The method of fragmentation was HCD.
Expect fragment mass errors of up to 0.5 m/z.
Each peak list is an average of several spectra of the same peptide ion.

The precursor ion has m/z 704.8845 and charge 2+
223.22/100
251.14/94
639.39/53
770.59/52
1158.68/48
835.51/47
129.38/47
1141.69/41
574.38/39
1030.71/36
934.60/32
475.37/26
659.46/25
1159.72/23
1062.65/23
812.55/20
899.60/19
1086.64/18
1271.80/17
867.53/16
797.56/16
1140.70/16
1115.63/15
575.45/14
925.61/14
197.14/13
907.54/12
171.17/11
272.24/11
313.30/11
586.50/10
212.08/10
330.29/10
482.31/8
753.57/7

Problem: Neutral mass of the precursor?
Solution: 1407.754 Da [(m/z − 1.00728) × 2].

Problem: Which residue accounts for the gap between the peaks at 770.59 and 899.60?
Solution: gap=129.01; residue=glutamate (E); residue mass=129.04

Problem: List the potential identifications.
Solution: HLQMEPVVQLSK - secure, 99%

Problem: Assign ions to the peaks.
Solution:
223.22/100 a(2)+
251.14/94 b(2)+
639.39/53 b(5)+
770.59/52 y(7)+
1158.68/48 y(10)+
835.51/47 b(7)+
129.38/47 ?
1141.69/41 y(10)-NH3+
574.38/39 y(5)+
1030.71/36 y(9)+
934.60/32 b(8)+
475.37/26 y(4)+
659.46/25 ?
1159.72/23 y(10)+ isotope
1062.65/23 b(9)+
812.55/20 ?
899.60/19 y(8)+
1086.64/18 ?
1271.80/17 y(11)+
867.53/16 ?
797.56/16 ?
1140.70/16 y(10)-H2O+
1115.63/15 ?
575.45/14 y(5)+ isotope
925.61/14 ?
197.14/13 ?
907.54/12 ?
171.17/11 ?
272.24/11 ?
313.30/11 ?
586.50/10 ?
212.08/10 ?
330.29/10 y(3)-NH3+
482.31/8 a(4)+
753.57/7 y(7)-NH3+